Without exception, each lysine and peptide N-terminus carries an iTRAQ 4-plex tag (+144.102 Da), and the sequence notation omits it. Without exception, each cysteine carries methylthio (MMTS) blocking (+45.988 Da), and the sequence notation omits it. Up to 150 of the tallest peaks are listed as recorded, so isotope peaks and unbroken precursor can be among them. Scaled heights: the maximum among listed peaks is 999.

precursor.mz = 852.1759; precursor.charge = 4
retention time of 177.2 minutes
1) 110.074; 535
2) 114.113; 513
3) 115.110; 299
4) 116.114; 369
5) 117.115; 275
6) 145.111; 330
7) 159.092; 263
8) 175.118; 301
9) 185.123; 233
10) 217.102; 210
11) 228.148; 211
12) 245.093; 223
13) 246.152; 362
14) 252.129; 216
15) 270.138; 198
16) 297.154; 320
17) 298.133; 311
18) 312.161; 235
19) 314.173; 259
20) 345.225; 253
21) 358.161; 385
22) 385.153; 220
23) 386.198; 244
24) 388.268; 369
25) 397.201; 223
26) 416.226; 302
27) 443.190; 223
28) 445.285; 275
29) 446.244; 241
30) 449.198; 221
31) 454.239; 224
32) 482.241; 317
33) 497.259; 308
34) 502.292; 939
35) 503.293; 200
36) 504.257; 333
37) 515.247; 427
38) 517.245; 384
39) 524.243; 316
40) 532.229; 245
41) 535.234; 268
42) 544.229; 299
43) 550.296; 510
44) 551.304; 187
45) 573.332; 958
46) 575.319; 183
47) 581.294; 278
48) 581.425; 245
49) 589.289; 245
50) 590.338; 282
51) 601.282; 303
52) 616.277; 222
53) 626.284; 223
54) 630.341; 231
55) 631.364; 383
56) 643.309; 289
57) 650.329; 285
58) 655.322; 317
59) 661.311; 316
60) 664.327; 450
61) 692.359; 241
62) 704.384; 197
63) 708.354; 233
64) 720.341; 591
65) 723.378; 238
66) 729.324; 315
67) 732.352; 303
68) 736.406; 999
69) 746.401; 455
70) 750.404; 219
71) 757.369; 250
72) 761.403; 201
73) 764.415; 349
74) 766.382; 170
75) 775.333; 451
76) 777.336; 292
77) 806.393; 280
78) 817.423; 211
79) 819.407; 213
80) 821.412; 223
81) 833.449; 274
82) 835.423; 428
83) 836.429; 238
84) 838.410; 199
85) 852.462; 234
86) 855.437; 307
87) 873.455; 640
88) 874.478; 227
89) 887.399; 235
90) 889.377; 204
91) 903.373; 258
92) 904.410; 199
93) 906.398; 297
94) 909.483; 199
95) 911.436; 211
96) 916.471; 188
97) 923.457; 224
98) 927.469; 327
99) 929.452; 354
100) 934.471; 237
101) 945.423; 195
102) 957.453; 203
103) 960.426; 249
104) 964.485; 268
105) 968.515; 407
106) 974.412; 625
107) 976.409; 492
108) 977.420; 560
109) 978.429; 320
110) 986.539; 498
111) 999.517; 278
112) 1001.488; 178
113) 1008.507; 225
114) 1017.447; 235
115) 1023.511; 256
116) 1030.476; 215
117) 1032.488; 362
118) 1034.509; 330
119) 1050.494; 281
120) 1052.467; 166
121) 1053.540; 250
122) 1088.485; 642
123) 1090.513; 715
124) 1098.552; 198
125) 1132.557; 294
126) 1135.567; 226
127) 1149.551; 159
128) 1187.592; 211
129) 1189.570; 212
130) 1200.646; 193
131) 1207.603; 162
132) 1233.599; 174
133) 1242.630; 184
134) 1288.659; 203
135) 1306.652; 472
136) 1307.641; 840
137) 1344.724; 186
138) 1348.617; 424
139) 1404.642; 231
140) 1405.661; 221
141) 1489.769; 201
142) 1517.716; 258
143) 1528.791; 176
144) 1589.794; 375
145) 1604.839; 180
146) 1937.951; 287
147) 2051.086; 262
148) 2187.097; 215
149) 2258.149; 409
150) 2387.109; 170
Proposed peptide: TVPMM(+15.99)LTSPDQWDSEALDEILHYAGGPK
Estimated probability: 0.55
Close rivals: TVPM(+15.99)MLTSPDQWDSEALDEILHYAGGPK (0.35)
Positional isomers that this scan does not fully resolve.
Species: Acidithiobacillus ferrooxidans; Measured neutral mass: 3404.674 Da
Assignments (first sequence): 114.113 is reporter, 115.110 is reporter, 116.114 is reporter, 117.115 is reporter, 159.092 is W immonium, 246.152 is b1, 345.225 is b2, 388.268 is y2, 445.285 is y3, 573.332 is y5, 720.341 is b5, 736.406 is y6, 764.415 is y13 2+, 833.449 is b6, 873.455 is y7, 916.471 is b7-H2O, 934.471 is b7, 986.539 is y8, 1135.567 is y19-H2O 2+, 1233.599 is b10

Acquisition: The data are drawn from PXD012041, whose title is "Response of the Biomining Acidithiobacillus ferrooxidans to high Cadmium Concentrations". Sampled organism(s): Acidithiobacillus ferrooxidans ATCC 53993. Conditions of this sample: strain: ATCC 53993; material: cells; itraq mix: control (114), adapted to 100 mM CdSO4 (115), 60 min shock in 75 mM CdSO4 (116). The proteins were cleaved with trypsin. Tandem mass spectra were obtained on TripleTOF 5600.